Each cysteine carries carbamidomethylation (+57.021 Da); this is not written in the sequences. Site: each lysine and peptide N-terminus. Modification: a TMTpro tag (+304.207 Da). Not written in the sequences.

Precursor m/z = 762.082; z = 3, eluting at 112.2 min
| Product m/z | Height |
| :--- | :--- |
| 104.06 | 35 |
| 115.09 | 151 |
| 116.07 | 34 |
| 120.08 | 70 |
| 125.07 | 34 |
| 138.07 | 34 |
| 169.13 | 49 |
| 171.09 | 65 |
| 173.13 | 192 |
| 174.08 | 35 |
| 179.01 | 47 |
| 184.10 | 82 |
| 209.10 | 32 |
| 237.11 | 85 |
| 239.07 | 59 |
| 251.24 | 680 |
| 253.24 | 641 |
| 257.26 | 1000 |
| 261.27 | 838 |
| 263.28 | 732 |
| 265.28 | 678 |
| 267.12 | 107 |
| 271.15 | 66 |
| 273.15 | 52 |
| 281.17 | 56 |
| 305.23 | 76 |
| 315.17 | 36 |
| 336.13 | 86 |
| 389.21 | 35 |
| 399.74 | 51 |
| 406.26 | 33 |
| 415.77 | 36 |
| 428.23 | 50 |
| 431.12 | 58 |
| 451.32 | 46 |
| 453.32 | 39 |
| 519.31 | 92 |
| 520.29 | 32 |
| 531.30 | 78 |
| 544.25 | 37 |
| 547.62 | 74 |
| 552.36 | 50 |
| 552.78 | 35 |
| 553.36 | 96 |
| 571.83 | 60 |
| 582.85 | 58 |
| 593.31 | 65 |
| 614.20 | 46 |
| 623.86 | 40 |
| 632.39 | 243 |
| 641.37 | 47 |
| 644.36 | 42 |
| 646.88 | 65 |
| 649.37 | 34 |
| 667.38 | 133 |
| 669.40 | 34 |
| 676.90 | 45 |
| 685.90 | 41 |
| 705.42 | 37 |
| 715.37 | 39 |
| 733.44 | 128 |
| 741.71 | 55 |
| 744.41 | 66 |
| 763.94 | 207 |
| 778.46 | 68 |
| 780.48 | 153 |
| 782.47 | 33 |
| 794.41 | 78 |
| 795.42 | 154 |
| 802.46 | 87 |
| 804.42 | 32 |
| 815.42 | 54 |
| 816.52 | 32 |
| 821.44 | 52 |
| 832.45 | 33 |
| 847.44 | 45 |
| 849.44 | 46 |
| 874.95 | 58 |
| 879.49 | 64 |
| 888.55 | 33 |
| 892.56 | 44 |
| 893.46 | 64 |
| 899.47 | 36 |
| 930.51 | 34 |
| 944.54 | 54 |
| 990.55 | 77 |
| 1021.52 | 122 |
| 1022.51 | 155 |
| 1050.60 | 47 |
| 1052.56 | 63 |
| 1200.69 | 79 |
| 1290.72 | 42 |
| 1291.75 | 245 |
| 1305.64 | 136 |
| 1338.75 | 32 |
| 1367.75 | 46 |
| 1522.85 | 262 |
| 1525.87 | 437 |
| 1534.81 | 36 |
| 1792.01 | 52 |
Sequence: DVITCEPQGSLIDTK (prob. 90%)
Chemical formula: C86[13C]14H168N20[15N]4O33S
Theoretical neutral mass: 2283.2277 Da
Matched intensity: 10%
Peak assignments:
451.32 → y1
519.31 → b2
552.36 → y2
632.39 → b3
667.38 → y3
733.44 → b4
780.48 → y4
874.95 → y13-NH3++
893.46 → b5
1022.51 → b6

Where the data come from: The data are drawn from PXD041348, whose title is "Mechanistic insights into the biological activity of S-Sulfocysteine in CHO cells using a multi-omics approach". This sample is of Cricetulus griseus origin. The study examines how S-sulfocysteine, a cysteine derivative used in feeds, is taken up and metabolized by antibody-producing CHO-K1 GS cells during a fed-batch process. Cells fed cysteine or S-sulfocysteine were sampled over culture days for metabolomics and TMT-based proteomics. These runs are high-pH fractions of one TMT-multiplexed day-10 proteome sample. The sample: run type: fraction series; strain: CHO-K1 GS; material: cells; extract: tryptic peptides, high pH reversed-phase fraction; fraction: fraction 2. Enzyme: trypsin. The mass spectrometer was timsTOF Pro.